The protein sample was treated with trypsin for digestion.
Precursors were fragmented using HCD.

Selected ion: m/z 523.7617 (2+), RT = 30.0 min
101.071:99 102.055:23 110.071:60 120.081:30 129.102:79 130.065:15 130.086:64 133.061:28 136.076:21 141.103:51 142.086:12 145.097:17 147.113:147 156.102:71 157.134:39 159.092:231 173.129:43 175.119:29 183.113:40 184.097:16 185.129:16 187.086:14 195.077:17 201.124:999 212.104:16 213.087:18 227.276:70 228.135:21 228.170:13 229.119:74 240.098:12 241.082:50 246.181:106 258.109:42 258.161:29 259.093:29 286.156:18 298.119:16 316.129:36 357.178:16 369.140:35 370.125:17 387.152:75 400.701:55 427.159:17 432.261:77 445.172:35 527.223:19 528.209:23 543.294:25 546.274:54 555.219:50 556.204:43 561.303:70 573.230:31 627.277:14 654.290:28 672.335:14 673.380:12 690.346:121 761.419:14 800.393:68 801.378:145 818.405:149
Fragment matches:
147.113	y1 +K
246.181	y2 +V
432.261	y3 +W
561.303	y4 +E
690.346	y5 +E
818.405	y6 +Q
229.119	b2 +DI
357.178	b3 +Q
129.102	y1-H2O
130.086	y1-NH3
228.170	y2-H2O
543.294	y4-H2O
672.335	y5-H2O
800.393	y6-H2O
801.378	y6-NH3
400.701	y6-H2O++
201.124	a2
240.098	internal-QE-H2O
241.082	internal-EE-H2O
258.109	internal-QE
258.161	internal-WV-CO
259.093	internal-EE
286.156	internal-WV
298.119	internal-EW-H2O
316.129	internal-EW
369.140	internal-QEE-H2O
387.152	internal-QEE
427.159	internal-EEW-H2O
445.172	internal-EEW
573.230	internal-QEEW
101.071	Q immonium
102.055	E immonium
159.092	W immonium
Best hit: DIQEEWVK, probability 99%
PTMs: none
Calculated mass: 1045.5080 Da
Precursor error: +0.8 ppm
Intensity explained: 77%
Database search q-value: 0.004
Neutral mass: 1045.509 Da
Order not fixed by the main ion series: D1-I2